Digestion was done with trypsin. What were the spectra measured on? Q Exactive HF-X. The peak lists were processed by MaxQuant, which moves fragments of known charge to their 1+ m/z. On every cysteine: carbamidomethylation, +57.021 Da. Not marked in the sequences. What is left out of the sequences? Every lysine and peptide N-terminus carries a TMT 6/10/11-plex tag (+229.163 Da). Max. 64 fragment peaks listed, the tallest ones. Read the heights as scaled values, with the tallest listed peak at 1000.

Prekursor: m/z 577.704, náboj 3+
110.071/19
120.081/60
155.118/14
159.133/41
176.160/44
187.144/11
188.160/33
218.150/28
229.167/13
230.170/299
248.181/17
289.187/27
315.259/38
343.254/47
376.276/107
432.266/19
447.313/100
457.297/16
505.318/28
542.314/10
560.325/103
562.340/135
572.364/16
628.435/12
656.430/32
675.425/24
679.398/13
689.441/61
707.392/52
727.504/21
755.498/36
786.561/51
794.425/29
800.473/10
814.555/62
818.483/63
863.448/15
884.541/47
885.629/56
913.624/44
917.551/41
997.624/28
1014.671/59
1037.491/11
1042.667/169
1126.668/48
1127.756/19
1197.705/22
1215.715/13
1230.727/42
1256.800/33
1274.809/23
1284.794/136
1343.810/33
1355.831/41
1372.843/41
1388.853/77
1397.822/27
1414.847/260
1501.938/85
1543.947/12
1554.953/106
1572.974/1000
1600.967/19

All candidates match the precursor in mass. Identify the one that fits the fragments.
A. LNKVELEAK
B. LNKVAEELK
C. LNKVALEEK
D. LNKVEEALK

A, sequence LNKVELEAK. b and y ions matched: 14 for A, 10 for B, 11 for C and 12 for D.

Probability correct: 99%
Ion assignments:
ion	m/z
tag ion	230.170
a1	315.259
b1	343.254
y1	376.276
y2	447.313
b2	457.297
y4	689.441
a3	786.561
y5-H2O	800.473
b3	814.555
y5	818.483
a4	885.629
b4	913.624
y6	917.551
a5	1014.671
b5	1042.667
y7-H2O	1256.800
y7	1274.809
b7	1284.794
b8	1355.831
y8	1388.853